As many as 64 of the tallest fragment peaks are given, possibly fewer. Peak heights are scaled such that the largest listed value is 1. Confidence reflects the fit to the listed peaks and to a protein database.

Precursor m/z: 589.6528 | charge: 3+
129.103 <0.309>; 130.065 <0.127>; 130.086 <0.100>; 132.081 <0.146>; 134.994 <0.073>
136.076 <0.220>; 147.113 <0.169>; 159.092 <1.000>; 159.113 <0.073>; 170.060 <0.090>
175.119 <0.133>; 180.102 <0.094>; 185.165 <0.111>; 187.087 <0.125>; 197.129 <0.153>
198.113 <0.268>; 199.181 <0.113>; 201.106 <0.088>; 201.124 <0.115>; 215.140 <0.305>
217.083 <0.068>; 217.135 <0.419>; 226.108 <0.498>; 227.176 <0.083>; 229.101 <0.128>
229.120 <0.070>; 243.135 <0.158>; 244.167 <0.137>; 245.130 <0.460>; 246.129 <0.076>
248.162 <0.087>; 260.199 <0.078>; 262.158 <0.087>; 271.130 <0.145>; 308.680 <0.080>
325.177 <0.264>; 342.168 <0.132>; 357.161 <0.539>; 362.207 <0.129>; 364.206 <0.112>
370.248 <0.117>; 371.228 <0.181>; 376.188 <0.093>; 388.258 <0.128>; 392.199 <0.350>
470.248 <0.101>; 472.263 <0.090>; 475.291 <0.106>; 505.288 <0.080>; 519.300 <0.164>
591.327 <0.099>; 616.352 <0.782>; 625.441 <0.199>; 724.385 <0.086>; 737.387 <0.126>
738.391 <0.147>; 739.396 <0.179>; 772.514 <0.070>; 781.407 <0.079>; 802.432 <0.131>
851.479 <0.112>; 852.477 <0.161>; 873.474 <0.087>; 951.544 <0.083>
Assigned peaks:
mz,ion
147.11,y1
260.20,y2
388.26,y3
519.30,y4
616.35,y5
308.68,y5++
802.43,y6
873.47,y7
243.14,b2
129.10,y1-H2O
130.09,y1-NH3
370.25,y3-H2O
371.23,y3-NH3
215.14,a2
362.21,a3
357.16,int PMQ
392.20,int FPF
470.25,int PMQL
505.29,int LFPF
159.09,immonium W
Candidate sequences:
  ELFPFFIAWPMQLK	0.99
Modified residues: none; Elemental formula: C90H127N17O18S; Precursor error: +5.7 ppm

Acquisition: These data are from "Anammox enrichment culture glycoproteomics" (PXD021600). Species listed for the study: Candidatus Kuenenia stuttgartensis and Candidatus Brocadia sapporoensis. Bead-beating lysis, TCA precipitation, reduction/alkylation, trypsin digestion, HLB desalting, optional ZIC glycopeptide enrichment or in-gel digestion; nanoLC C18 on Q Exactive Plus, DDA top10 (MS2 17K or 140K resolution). The sample: material: enrichment culture biomass. Protease: trypsin. Ion dissociation was performed by HCD.